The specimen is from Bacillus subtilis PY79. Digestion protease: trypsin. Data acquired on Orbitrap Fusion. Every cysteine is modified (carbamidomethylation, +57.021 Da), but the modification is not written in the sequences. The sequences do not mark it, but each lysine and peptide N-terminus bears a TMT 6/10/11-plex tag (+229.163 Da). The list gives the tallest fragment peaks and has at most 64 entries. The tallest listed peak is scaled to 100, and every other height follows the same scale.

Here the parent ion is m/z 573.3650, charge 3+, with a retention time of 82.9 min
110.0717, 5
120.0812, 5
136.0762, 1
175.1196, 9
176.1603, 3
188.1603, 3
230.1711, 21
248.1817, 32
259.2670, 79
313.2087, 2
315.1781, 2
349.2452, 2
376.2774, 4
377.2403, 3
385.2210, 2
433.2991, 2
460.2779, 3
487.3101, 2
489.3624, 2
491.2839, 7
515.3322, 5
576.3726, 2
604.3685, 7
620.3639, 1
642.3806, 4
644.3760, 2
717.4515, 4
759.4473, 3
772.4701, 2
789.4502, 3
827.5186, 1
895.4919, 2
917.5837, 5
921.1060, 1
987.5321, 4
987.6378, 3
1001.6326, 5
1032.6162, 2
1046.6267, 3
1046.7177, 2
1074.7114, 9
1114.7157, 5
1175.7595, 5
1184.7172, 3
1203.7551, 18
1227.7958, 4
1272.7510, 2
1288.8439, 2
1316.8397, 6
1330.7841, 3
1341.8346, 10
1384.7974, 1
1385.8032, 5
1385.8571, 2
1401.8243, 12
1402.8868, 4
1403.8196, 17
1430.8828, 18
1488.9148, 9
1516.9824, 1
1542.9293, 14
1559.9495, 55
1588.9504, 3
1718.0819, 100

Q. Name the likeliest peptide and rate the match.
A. FNLIKELNLR, probability 99%

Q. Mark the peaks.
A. 175.1196 y1+, 515.3322 y4+, 644.3760 y5+, 1001.6326 y6+, 1114.7157 y7+, 1227.7958 y8+, 1341.8346 y9+, 377.2403 b1+, 491.2839 b2+, 604.3685 b3+, 717.4515 b4+, 1074.7114 b5+, 1203.7551 b6+, 1316.8397 b7+, 1430.8828 b8+, 385.2210 y3-NH3+, 349.2452 a1+, 576.3726 a3+, 1046.7177 a5+, 1175.7595 a6+, 1288.8439 a7+, 1402.8868 a8+, 1718.0819 parent+, 120.0812 F immonium, 230.1711 intact tag

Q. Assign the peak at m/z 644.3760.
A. It is y5+ at m/z 644.3760: the last 5 residues (ELNLR), charge 1+.

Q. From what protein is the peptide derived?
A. Cortical fragment-lytic enzyme (sleL, P37531), residues 392 to 401; the same sequence is also encoded elsewhere (other genes: 1).